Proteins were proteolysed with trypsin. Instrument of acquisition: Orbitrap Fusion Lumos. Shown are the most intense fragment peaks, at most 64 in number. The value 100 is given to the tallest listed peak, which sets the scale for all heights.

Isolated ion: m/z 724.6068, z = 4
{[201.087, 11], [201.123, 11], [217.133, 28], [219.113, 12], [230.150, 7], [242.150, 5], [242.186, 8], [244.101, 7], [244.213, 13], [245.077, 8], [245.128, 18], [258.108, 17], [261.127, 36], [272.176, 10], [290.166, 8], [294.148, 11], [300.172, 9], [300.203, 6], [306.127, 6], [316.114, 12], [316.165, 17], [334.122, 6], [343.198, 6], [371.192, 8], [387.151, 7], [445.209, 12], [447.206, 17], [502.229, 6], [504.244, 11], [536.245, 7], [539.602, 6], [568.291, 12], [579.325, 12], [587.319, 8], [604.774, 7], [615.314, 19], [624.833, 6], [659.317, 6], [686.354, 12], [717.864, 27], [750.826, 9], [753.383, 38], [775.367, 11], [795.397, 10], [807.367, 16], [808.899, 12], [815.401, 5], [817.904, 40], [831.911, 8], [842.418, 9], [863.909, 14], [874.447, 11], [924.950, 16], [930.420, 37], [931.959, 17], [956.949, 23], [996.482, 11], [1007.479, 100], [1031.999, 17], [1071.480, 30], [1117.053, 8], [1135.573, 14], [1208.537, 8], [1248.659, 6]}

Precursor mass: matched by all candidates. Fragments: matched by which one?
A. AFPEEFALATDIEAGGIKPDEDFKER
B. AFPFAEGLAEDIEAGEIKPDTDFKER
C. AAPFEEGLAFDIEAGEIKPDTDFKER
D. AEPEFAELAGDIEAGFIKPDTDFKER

AFPFAEGLAEDIEAGEIKPDTDFKER (B).

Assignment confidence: 99%
Peak identities:
mz,ion
201.09,int AE
217.13,int FP-CO
219.11,b2
242.15,int GLA
242.19,int IK
245.08,int ED
245.13,int FP
258.11,int AEG
290.17,y4(2+)
316.11,int AED
316.17,b3
371.19,int AEGL
387.15,int EAGE
445.21,int PFAE
447.21,y7-NH3(2+)
502.23,int PFAEG
504.24,y8(2+)
568.29,y9(2+)
579.33,y4
615.31,int PFAEGL
624.83,y10(2+)
717.86,y12(2+)
753.38,y13(2+)
795.40,y6
808.90,y14-H2O(2+)
815.40,b8-H2O
817.90,y14(2+)
874.45,y15(2+)
931.96,y16(2+)
996.48,y17(2+)
1007.48,y8
1032.00,y18(2+)
1117.05,y20(2+)
1135.57,y9
1248.66,y10